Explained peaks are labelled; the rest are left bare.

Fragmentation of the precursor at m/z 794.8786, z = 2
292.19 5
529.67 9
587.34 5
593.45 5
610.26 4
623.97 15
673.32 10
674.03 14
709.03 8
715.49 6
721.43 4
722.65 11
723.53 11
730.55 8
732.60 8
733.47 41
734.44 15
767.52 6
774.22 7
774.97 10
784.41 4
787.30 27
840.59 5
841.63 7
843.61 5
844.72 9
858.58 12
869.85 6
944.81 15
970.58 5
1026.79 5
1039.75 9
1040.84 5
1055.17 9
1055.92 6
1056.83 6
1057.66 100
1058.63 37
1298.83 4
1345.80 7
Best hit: no reliable match
Observed mass: 1587.743 Da

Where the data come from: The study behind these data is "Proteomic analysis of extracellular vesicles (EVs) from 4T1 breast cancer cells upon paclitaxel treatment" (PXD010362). Organism(s): Mus musculus. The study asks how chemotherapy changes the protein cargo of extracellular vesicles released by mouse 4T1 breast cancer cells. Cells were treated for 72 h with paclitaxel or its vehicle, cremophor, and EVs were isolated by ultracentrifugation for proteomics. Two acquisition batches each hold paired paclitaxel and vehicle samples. Recorded on LTQ Orbitrap Elite. MS2 resolution: low (0.5 m/z tolerance).